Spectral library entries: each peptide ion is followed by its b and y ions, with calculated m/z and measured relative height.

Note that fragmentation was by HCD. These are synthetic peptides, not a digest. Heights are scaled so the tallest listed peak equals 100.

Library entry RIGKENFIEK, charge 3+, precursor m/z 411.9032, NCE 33
147.113 : 100 "y1+"
270.192 : 23 "b2+"
276.155 : 55 "y2+"
292.679 : 29 "b5++"
327.214 : 79 "b3+"
349.701 : 17 "b6++"
389.239 : 32 "y3+"
423.235 : 36 "b7++"
455.309 : 50 "b4+"
536.308 : 25 "y4+"
584.352 : 45 "b5+"
650.351 : 15 "y5+"
698.394 : 23 "b6+"
779.393 : 6 "y6+"
845.463 : 14 "b7+"

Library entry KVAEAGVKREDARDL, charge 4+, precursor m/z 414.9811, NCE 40
132.102 : 5 "y1+"
228.171 : 4 "b2+"
247.129 : 5 "y2+"
299.208 : 9 "b3+"
386.879 : 15 "y10+++"
403.230 : 6 "y3+"
410.558 : 11 "y11+++"
428.250 : 10 "b4+"
437.723 : 11 "y7++"
474.267 : 100 "y4+"
477.251 : 5 "y13+++"
501.770 : 59 "y8++"
551.304 : 20 "y9++"
579.815 : 70 "y10++"
589.294 : 7 "y5+"
615.333 : 85 "y11++"
679.855 : 43 "y12++"
715.373 : 59 "y13++"
718.337 : 10 "y6+"

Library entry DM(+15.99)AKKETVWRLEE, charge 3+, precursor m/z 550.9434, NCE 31
148.060 : 28 "y1+"
263.070 : 17 "b2+"
277.103 : 2 "y2+"
334.107 : 4 "b3+"
360.173 : 6 "b6++"
366.687 : 4 "y5++"
410.697 : 6 "b7++"
416.222 : 4 "y6++"
460.231 : 7 "b8++"
546.288 : 19 "y4+"
590.297 : 4 "b5+"
595.314 : 9 "y9++"
631.322 : 6 "b10++"
659.362 : 11 "y10++"
687.864 : 4 "b11++"
694.880 : 43 "y11++"
719.339 : 4 "b6+"
732.367 : 100 "y5+"
752.385 : 19 "b12++"
820.387 : 2 "b7+"
831.436 : 20 "y6+"
932.484 : 15 "y7+"
1061.526 : 2 "y8+"
1189.621 : 2 "y9+"

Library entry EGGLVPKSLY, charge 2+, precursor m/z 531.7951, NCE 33
182.081 : 37 "y1+"
187.071 : 2 "b2+"
244.093 : 12 "b3+"
304.176 : 2 "y5++"
357.177 : 9 "b4+"
382.197 : 1 "y3+"
456.245 : 3 "b5+"
510.292 : 9 "y4+"
607.345 : 100 "y5+"
706.413 : 21 "y6+"
768.425 : 3 "b8+"
876.519 : 1 "y8+"
881.509 : 4 "b9+"

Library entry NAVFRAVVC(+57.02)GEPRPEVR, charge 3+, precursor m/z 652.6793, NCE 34
175.119 : 33 "y1+"
186.087 : 18 "b2+"
274.187 : 69 "y2+"
285.156 : 12 "b3+"
377.222 : 100 "y6++"
470.254 : 2 "y8++"
500.283 : 16 "y4+"
550.269 : 2 "y9++"
588.325 : 4 "b5+"
599.803 : 5 "y10++"
649.338 : 6 "y11++"
659.362 : 3 "b6+"
684.856 : 12 "y12++"
728.878 : 5 "b13++"
753.437 : 4 "y6+"
758.431 : 6 "b7+"
777.404 : 3 "b14++"
841.925 : 54 "b15++"
857.499 : 5 "b8+"
891.459 : 6 "b16++"
1074.551 : 3 "b10+"
1203.594 : 25 "b11+"

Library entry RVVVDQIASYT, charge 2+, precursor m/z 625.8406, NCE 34
120.066 : 8 "y1+"
256.177 : 2 "b2+"
283.129 : 25 "y2+"
285.174 : 3 "b5++"
349.203 : 13 "b6++"
355.245 : 8 "b3+"
370.161 : 1 "y3+"
405.745 : 10 "b7++"
441.264 : 3 "b8++"
454.314 : 12 "b4+"
484.780 : 2 "b9++"
569.341 : 41 "b5+"
697.399 : 100 "b6+"
810.483 : 27 "b7+"
881.520 : 32 "b8+"
968.552 : 35 "b9+"
1131.616 : 2 "b10+"

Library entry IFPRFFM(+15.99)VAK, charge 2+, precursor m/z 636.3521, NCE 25
147.113 : 68 "y1+"
218.150 : 51 "y2+"
261.160 : 56 "b2+"
317.218 : 16 "y3+"
478.247 : 42 "b7++"
506.276 : 100 "y8++"
527.781 : 48 "b8++"
563.299 : 9 "b9++"
579.810 : 34 "y9++"
758.391 : 8 "y6+"
808.450 : 7 "b6+"
955.486 : 24 "b7+"
1011.544 : 82 "y8+"
1054.554 : 48 "b8+"
1125.591 : 97 "b9+"

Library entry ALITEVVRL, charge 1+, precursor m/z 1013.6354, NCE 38
185.128 : 100 "b2+"
288.203 : 29 "y2+"
298.213 : 88 "b3+"
399.260 : 94 "b4+"
486.340 : 76 "y4+"
528.303 : 94 "b5+"
627.371 : 47 "b6+"
716.430 : 35 "y6+"
882.541 : 35 "b8+"

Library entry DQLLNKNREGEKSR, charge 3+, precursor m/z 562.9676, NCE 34
175.119 : 10 "y1+"
244.093 : 65 "b2+"
262.151 : 2 "y2+"
357.177 : 14 "b3+"
390.246 : 5 "y3+"
431.230 : 2 "y7++"
470.261 : 3 "b4+"
488.252 : 13 "y8++"
519.289 : 30 "y4+"
552.299 : 19 "y9++"
576.310 : 5 "y5+"
609.321 : 67 "y10++"
665.863 : 92 "y11++"
705.353 : 5 "y6+"
722.405 : 100 "y12++"

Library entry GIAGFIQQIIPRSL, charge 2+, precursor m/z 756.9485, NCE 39
171.113 : 25 "b2+"
242.150 : 25 "b3+"
299.171 : 10 "b4+"
446.240 : 11 "b5+"
472.288 : 100 "y4+"
559.324 : 2 "b6+"
585.372 : 32 "y5+"
687.382 : 2 "b7+"
698.456 : 20 "y6+"
826.515 : 21 "y7+"
954.573 : 34 "y8+"
1067.657 : 18 "y9+"
1214.726 : 4 "y10+"
1271.747 : 9 "y11+"
1342.784 : 7 "y12+"

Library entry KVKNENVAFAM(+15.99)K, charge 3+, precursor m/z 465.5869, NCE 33
147.113 : 35 "y1+"
228.171 : 15 "b2+"
294.148 : 45 "y2+"
357.201 : 10 "b6++"
365.185 : 55 "y3+"
512.254 : 85 "y4+"
583.291 : 100 "y5+"
584.295 : 34 "y10++"
599.351 : 24 "b5+"
682.359 : 17 "y6+"
713.394 : 37 "b6+"
812.462 : 7 "b7+"
1039.488 : 7 "y9+"

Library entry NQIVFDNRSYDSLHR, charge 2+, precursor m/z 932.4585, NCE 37
175.119 : 72 "y1+"
243.109 : 85 "b2+"
312.178 : 9 "y2+"
356.193 : 41 "b3+"
425.262 : 4 "y3+"
455.261 : 9 "b4+"
512.294 : 100 "y4+"
574.284 : 87 "y9++"
627.321 : 4 "y5+"
754.866 : 2 "y12++"
790.384 : 9 "y6+"
811.408 : 2 "y13++"
877.416 : 15 "y7+"
987.501 : 4 "b8+"
1352.623 : 39 "b11+"
1552.739 : 2 "b13+"
1689.798 : 7 "b14+"

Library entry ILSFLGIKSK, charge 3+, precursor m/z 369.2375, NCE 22
147.113 : 1 "y1+"
227.175 : 14 "b2+"
234.145 : 3 "y2+"
323.218 : 7 "y6++"
362.240 : 4 "y3+"
396.753 : 12 "y7++"
440.269 : 100 "y8++"
461.276 : 1 "b4+"
475.324 : 4 "y4+"
496.811 : 65 "y9++"
532.345 : 34 "y5+"
645.429 : 30 "y6+"
792.498 : 6 "y7+"
879.530 : 4 "y8+"

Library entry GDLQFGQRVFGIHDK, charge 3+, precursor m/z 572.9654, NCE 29
147.113 : 6 "y1+"
173.056 : 4 "b2+"
262.140 : 6 "y2+"
285.156 : 5 "y5++"
286.140 : 9 "b3+"
399.199 : 6 "y3+"
414.198 : 3 "b4+"
451.728 : 1 "b8++"
486.275 : 4 "y8++"
550.304 : 5 "y9++"
569.304 : 7 "y5+"
578.815 : 43 "y10++"
652.349 : 100 "y11++"
716.373 : 49 "y6+"
772.920 : 19 "y13++"